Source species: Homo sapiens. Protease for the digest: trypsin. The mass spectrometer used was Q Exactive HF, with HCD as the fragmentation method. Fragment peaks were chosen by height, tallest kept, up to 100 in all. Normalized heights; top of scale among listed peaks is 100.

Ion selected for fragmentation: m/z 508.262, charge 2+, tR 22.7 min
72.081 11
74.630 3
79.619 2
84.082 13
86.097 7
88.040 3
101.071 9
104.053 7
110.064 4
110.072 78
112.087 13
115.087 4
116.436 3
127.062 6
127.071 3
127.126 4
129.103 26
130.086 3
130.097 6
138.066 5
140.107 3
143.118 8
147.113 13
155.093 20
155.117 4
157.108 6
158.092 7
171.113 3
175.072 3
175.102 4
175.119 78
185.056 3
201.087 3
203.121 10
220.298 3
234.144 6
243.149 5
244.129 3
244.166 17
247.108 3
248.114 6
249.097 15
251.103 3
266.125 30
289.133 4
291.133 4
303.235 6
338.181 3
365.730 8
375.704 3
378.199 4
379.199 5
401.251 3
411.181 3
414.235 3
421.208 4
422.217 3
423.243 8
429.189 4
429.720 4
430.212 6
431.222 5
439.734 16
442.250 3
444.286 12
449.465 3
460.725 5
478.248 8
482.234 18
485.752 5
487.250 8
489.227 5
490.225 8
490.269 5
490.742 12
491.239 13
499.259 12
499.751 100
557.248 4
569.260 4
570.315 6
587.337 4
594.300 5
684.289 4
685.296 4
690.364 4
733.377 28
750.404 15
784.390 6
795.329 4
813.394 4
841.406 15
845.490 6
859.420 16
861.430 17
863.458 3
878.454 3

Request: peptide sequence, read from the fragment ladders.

The precursor at m/z 508.262 with charge 2+ has a neutral mass of 1014.509 Da.

y-ion series, C-terminus onward, starting at 19.018 (water plus a proton):
y1 175.119: +156.101 = R
y 587.337: +412.218 = a gap (residues unknown)
y 750.404: +163.067 = Y
y 878.454: +128.050 = Q
Taking the last y ion from MH+ leaves 137.06 = H

b series | from N-terminus | start H+ (1.007):
b2 266.125: +265.118 = a gap consistent with H + Q
b3 429.189: +163.064 = Y
b4 557.248: +128.059 = Q
b6 841.406: +284.158 = a gap consistent with Q + R
From the last b ion to the whole peptide (MH+, less water): 156.10 = R

These singly charged ions give only part of the sequence: HQYQ<gap 284.158>R.

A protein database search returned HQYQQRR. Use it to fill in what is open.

284.158: QR, 284.160 by calculation
The peptide's calculated mass is 1014.511 Da.

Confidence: secure, 99%
Fragment ions:
parent-NH3++: 499.751
y1: 175.119
imm(H): 110.072
b2: 266.125
y5-NH3: 733.377
y6-NH3: 861.430
y6++: 439.734
b2-NH3: 249.097
y5: 750.404
b6: 841.406
imm(R-NH3): 112.087
parent-H2O++: 499.259
imm(Q): 101.071
y1-NH3: 158.092
b2-H2O: 248.114
y1-H2O: 157.108
y4-NH3: 570.315
y6-NH3++: 431.222
b6++: 421.208
y4: 587.337
b3: 429.189
b4: 557.248
y3-NH3: 442.250
y6: 878.454
b3-H2O: 411.181
y5++: 375.704